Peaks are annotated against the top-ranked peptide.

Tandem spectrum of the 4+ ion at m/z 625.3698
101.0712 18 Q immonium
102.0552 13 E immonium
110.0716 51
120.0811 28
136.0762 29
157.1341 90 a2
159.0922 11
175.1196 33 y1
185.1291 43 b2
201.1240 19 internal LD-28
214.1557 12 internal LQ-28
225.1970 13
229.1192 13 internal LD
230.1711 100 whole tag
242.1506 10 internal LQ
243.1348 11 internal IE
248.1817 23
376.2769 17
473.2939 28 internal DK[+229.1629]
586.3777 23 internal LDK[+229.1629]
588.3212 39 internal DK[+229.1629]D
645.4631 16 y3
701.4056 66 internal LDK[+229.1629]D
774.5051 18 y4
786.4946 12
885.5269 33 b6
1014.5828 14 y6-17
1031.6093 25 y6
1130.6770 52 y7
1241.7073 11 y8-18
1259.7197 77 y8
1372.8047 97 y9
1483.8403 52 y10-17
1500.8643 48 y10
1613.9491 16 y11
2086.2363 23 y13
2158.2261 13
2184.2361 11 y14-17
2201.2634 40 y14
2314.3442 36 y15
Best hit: ALLDK[+229.1629]DLQIEVQEELK[+229.1629]R
Confidence: confident, 99%
Chemical formula: C105[13C]8H194N26[15N]2O34
Calculated mass: 2497.4521 Da
Intensity explained: 85%
Bond coverage: 12 of 16
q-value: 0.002
Protein: Nucleosome-remodeling factor subunit BPTF (BPTF, Q12830)
Location: 2757-2773
Protein's organism: Homo sapiens
Neutral mass: 2497.450 Da
Residues the ladder does not order: A1-L2, K5-D6, Q12-E13, L15-K16

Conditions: The sample is from Homo sapiens. Recorded for this sample: strain: iPSC line with NKX2-1 GFP and SFTPC tdTomato reporters; material: iPSC-derived alveolar epithelial type 2 cells; genotype: doxycycline-inducible KRAS G12D in AAVS1; extract: whole proteome; tmt mix: doxycycline vs vehicle. Protein cleavage by trypsin. Source instrument: Q Exactive HF-X. Charge deconvolution was applied to those fragments whose charge was readable.